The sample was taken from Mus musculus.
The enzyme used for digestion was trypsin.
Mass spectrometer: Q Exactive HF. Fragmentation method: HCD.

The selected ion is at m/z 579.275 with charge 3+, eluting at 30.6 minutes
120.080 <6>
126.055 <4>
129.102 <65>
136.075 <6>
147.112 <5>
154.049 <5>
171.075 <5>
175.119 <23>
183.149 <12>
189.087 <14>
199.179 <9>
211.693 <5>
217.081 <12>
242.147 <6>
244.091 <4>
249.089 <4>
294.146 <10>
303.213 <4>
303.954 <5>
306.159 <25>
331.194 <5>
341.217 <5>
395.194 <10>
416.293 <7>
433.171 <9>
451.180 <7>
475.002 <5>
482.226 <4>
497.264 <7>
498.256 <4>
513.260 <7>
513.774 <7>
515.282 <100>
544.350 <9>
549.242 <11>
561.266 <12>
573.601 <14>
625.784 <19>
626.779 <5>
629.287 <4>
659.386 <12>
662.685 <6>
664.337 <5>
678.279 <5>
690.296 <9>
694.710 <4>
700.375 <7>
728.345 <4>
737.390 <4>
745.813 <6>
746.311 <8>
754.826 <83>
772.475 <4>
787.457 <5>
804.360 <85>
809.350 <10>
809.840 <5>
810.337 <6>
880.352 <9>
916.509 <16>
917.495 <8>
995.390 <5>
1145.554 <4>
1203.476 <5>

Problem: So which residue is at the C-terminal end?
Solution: R (arginine).

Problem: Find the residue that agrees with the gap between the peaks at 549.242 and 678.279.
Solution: A gap of 129.037 fits glutamate (E), residue mass 129.043.

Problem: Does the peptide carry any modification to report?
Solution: None.

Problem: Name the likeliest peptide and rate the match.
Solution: KVEEVRDAMENEMR, probability 99%

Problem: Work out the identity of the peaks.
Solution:
175.12 y1
306.16 y2
549.24 y4
678.28 y5
995.39 y8
625.78 y10^2
754.83 y12^2
804.36 y13^2
745.81 y12-H2O^2
746.31 y12-NH3^2
573.60 precursor-NH3^3

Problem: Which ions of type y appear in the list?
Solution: y1, y2, y4, y5, y8, y10, y12 and y13.

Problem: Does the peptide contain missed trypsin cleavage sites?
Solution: 2 missed, following K1 and R6.

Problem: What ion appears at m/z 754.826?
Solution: m/z 754.826 is due to y12^2, that is, the last 12 residues (EEVRDAMENEMR), charge 2+.

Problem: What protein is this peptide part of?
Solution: MICOS complex subunit Mic60 (Immt, Q8CAQ8), residues 466 to 479.